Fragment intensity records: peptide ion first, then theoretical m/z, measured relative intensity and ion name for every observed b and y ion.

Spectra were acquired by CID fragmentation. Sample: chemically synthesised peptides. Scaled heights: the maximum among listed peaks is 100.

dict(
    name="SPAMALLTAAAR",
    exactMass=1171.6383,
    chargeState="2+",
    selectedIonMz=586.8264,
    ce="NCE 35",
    mzs=np.array([175.12,185.09,246.16,256.13,301.68,317.19,358.23,387.17,388.23,393.75,458.21,459.27,489.28,494.78,543.31,571.29,602.36,684.37,715.45,785.42,786.48,856.46,917.52,927.50,988.56,998.53]),
    intensities=np.array([6,4,10,18,3,25,3,24,55,2,56,13,100,5,25,63,85,53,77,25,78,12,28,11,13,7]),
    label=["y1","b2","y2","b3","y6 2+","y3","y7 2+","b4","y4","y8 2+","b5","y9 2+","y5","y10 2+","y11 2+","b6","y6","b7","y7","b8","y8","b9","y9","b10","y10","b11"]
)

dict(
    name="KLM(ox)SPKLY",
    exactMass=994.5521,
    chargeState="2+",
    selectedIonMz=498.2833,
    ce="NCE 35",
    mzs=np.array([182.08,242.19,295.17,351.20,377.69,389.22,407.75,423.26,434.24,476.25,520.31,573.31,607.34,701.40,754.38,814.49,867.46]),
    intensities=np.array([12,4,32,6,2,8,100,5,5,19,6,6,8,62,13,9,18]),
    label=["y1","b2","y2","b6 2+","y6 2+","b3","b7 2+","y3","y7 2+","b4","y4","b5","y5","b6","y6","b7","y7"]
)

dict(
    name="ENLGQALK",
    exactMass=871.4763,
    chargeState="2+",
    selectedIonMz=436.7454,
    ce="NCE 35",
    mzs=np.array([147.11,244.09,260.20,315.20,331.23,357.18,372.22,414.20,459.29,516.31,542.26,613.29,629.40,726.38,743.44]),
    intensities=np.array([32,9,29,15,79,9,9,24,15,100,3,3,26,12,12]),
    label=["y1","b2","y2","y6 2+","y3","b3","y7 2+","b4","y4","y5","b5","b6","y6","b7","y7"]
)

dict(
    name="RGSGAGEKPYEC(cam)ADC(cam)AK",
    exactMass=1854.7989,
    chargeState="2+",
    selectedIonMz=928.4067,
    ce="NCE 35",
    mzs=np.array([301.16,358.18,378.18,429.22,486.24,493.21,564.24,566.77,615.28,646.79,682.31,714.30,724.28,739.82,743.38,749.82,778.33,819.84,840.43,850.36,853.32,855.35,1003.50,1016.38,1113.43,1132.54,1241.53,1292.57,1363.61,1427.59,1478.63,1498.63,1555.65,1638.66,1642.68,1699.71,1709.70]),
    intensities=np.array([2,2,34,5,5,13,7,1,54,3,7,1,35,29,100,1,1,17,4,4,15,24,17,4,89,48,30,5,15,4,79,2,2,2,2,3,2]),
    label=["b3","b4","y3","b5","b6","y4","y5","b11 2+","b7","b12 2+","b13 2+","y12 2+","y6","b14 2+","b8","y13 2+","y14 2+","b15 2+","b9","y16 2+","y7","b16 2+","b10","y8","y9","b11","y10","b12","b13","y12","b14","y13","y14","b15","y15","y16","b16"]
)

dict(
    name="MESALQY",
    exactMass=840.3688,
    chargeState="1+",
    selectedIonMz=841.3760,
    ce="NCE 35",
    mzs=np.array([261.09,310.14,348.12,419.16,423.22,494.26,532.24,581.29,660.30,710.34]),
    intensities=np.array([5,11,5,6,10,3,46,13,100,1]),
    label=["b2","y2","b3","b4","y3","y4","b5","y5","b6","y6"]
)

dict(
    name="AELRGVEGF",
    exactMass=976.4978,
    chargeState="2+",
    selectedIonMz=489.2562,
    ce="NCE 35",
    mzs=np.array([166.09,201.09,223.11,314.17,352.15,378.21,389.22,406.72,453.74,470.27,508.24,527.29,626.36,664.34,755.40,777.43,812.43]),
    intensities=np.array([33,16,52,3,17,3,4,13,3,15,6,2,70,12,100,36,41]),
    label=["y1","b2","y2","b3","y3","b7 2+","y7 2+","b8 2+","y8 2+","b4","y5","b5","b6","y6","b7","y7","b8"]
)

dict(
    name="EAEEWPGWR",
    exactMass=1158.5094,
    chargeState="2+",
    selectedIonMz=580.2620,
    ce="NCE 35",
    mzs=np.array([175.12,201.09,330.13,351.18,361.20,415.70,418.22,459.17,480.22,515.27,645.25,701.35,742.30,830.39,959.44,985.41]),
    intensities=np.array([1,1,2,2,2,2,6,5,3,100,17,21,2,6,3,2]),
    label=["y1","b2","b3","y5 2+","y2","y6 2+","y3","b4","y7 2+","y4","b5","y5","b6","y6","y7","b8"]
)

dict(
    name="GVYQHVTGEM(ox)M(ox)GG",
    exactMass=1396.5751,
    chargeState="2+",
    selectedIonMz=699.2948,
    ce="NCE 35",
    mzs=np.array([280.10,320.16,427.13,448.22,486.23,539.72,556.17,559.75,585.28,613.20,621.25,633.27,661.78,670.78,684.35,714.24,785.39,813.31,842.42,950.37,971.46,1078.43,1118.49,1241.49]),
    intensities=np.array([14,2,51,2,1,5,6,16,22,84,45,74,51,6,41,33,100,10,17,16,75,6,38,3]),
    label=["y3","b3","y4","b4","b9 2+","y10 2+","y5","b10 2+","b5","y6","y11 2+","b11 2+","b12 2+","y12 2+","b6","y7","b7","y8","b8","y9","b9","y10","b10","y11"]
)

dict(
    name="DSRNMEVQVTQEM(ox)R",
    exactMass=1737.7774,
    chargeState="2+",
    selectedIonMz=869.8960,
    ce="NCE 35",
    mzs=np.array([322.15,359.17,416.68,568.27,579.26,604.25,644.80,680.30,733.29,768.87,779.37,782.84,812.38,832.36,907.43,1006.50,1059.49,1160.54,1266.58,1417.64,1564.67]),
    intensities=np.array([2,2,1,1,1,1,1,4,6,1,4,2,100,5,2,4,2,1,1,7,1]),
    label=["y2","b3","b7 2+","y9 2+","y4","b5","b11 2+","y5","b6","y12 2+","y6","b13 2+","y13 2+","b7","y7","y8","b9","b10","y10","b12","b13"]
)

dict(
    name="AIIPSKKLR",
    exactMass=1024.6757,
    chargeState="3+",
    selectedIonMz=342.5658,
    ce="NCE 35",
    mzs=np.array([185.13,298.21,364.74,421.28,477.83]),
    intensities=np.array([9,2,16,100,5]),
    label=["b2","b3","y6 2+","y7 2+","y8 2+"]
)

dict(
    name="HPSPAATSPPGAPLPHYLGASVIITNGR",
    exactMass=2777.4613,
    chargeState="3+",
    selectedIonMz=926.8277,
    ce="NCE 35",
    mzs=np.array([322.15,346.18,447.23,560.32,561.28,632.36,641.33,673.40,749.36,758.39,772.47,805.95,839.92,846.41,854.48,859.50,890.00,896.46,918.51,930.54,960.49,967.04,987.56,1004.01,1015.56,1053.54,1059.08,1071.52,1100.64,1109.60,1145.12,1166.63,1180.64,1217.15,1229.17,1263.71,1272.68,1274.17,1281.66,1321.21,1400.76,1497.82,1707.95]),
    intensities=np.array([2,1,5,5,2,3,1,10,30,3,5,1,3,1,23,8,4,13,6,2,6,4,28,2,46,8,12,5,20,9,8,5,2,1,100,83,98,31,10,4,2,10,4]),
    label=["b3","y3","y4","y5","b6","y12 2+","b14 2+","y6","b8","b16 2+","y7","y15 2+","b17 2+","b9","y16 2+","y8","y17 2+","b18 2+","y18 2+","y9","b20 2+","y19 2+","y10","b21 2+","y20 2+","b22 2+","y21 2+","b12","y11","y22 2+","y23 2+","b24 2+","y24 2+","b25 2+","y25 2+","y12","y26 2+","b26 2+","b14","y27 2+","y13","y14","y16"]
)

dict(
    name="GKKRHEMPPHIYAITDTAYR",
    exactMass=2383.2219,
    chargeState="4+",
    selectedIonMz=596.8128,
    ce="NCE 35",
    mzs=np.array([235.66,304.19,338.18,354.53,363.67,368.71,400.21,409.22,420.22,434.23,437.91,482.76,492.26,506.60,510.27,515.94,531.29,537.27,550.28,553.64,587.32,599.82,607.38,625.29,656.36,659.34,683.02,691.01,726.34,733.71,737.89,759.39,773.41,824.91,829.95,839.43,867.46,880.47,910.46,937.99,1073.53]),
    intensities=np.array([1,1,3,3,1,1,22,4,1,3,29,12,47,4,13,100,4,2,2,7,6,14,2,22,11,5,1,1,30,7,4,6,23,2,15,14,2,2,16,2,9]),
    label=["b4 2+","b5 2+","y2","b9 3+","y6 2+","b6 2+","b10 3+","y3","y7 2+","b7 2+","b11 3+","b8 2+","b12 3+","y13 3+","y4","b13 3+","b9 2+","y9 2+","y14 3+","b14 3+","b15 3+","b10 2+","b5","y5","b11 2+","b17 3+","b18 3+","y17 3+","y6","y18 3+","b12 2+","y13 2+","b13 2+","y14 2+","b14 2+","y7","b7","b15 2+","y8","b16 2+","y9"]
)